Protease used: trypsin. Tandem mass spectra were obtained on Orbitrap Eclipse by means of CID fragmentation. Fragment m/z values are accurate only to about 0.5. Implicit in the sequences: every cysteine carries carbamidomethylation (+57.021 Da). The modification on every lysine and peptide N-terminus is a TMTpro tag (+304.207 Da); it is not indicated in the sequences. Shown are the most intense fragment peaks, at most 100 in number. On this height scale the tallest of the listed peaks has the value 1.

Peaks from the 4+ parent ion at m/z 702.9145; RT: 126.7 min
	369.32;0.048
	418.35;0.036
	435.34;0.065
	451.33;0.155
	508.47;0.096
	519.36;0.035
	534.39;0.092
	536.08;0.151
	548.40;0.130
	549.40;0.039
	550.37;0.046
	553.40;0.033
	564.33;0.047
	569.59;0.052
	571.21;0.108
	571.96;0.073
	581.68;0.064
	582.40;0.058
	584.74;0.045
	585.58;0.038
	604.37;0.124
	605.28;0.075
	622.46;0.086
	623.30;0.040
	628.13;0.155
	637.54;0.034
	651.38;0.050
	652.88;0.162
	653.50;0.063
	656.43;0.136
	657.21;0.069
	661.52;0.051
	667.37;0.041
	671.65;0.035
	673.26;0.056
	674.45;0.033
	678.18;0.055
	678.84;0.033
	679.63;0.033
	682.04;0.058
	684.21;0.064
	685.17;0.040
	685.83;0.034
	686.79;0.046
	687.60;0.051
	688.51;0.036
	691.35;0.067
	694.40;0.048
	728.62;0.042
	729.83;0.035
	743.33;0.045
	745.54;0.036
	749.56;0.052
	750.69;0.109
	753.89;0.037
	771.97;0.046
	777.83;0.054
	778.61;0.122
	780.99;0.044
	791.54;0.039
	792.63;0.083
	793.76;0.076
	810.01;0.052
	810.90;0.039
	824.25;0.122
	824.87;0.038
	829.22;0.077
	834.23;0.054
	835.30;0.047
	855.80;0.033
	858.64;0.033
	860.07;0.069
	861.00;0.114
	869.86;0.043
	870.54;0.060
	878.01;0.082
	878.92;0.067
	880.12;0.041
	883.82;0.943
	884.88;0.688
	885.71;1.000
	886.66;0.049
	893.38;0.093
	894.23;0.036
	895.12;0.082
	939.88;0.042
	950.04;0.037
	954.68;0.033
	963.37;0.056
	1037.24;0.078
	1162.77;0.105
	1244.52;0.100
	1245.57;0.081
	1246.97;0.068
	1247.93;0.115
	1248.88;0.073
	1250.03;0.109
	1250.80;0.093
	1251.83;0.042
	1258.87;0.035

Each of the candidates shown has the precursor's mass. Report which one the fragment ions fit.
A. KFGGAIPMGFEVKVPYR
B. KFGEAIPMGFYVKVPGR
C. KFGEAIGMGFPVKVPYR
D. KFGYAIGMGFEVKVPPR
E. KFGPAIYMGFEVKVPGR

Answer: C
Looking at matched b and y ions, we get 13 for A, 16 for B, 23 for C, 10 for D and 11 for E.

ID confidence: confident
Assignments: 435.34: y3 | 534.39: y4 | 1162.77: y7 | 536.08: b4++ | 628.13: b6++ | 656.43: b7++ | 750.69: b9++ | 824.25: b10++